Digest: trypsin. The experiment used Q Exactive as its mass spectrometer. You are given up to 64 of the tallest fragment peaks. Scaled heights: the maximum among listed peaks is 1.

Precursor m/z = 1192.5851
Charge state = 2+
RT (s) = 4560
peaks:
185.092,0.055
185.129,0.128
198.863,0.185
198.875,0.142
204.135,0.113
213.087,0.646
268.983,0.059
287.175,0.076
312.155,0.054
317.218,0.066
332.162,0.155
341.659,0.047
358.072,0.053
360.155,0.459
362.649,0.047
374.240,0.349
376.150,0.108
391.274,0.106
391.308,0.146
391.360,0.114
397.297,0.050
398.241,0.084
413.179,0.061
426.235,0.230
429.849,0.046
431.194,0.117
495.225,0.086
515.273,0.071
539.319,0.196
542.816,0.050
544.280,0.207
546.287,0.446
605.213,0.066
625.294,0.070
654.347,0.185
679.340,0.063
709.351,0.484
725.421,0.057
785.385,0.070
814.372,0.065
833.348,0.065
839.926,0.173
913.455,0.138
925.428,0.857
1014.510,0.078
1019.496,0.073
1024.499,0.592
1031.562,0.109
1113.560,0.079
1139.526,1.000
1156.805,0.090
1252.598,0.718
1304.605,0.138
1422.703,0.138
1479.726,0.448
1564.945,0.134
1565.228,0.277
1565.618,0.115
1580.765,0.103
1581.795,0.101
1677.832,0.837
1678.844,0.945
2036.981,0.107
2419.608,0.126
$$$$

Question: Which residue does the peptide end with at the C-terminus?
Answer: Lysine, i.e. K.

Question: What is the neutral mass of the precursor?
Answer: First m/z − 1.00728, then × 2: 2383.156 Da.

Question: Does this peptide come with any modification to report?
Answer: No modification to report.

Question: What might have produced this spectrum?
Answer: ALYPDFPTGGLIDVSEYGDGLGK
Chance of being right: 0.99

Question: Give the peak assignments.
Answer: int(PD-CO) at 185.092, b2 at 185.129, y2 at 204.135, int(PD) at 213.087, y3 at 317.218, int(PDF) at 360.155, y4 at 374.240, int(YPD) at 376.150, int(PTGGL) at 426.235, int(PTGGLI) at 539.319, y6 at 546.287, y7 at 709.351, y9 at 925.428, b10 at 1019.496, y10 at 1024.499, y11 at 1139.526, y12 at 1252.598, y14 at 1422.703, y15 at 1479.726, y16 at 1580.765, y17 at 1677.832, y17 13C at 1678.844, y20 at 2036.981

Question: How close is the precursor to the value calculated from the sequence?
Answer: Taking 1192.5865 as the calculated m/z, the error equals -1.1 ppm.

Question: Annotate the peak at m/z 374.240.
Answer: That's y4 at m/z 374.240, in other words the last 4 residues (GLGK), charge 1+.

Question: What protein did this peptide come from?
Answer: DNA topoisomerase IV subunit A (FUT82_06155, A0AAE6M6J4, Treponema phagedenis), residues 186 to 208 (not unique: other genes encoding it, 1).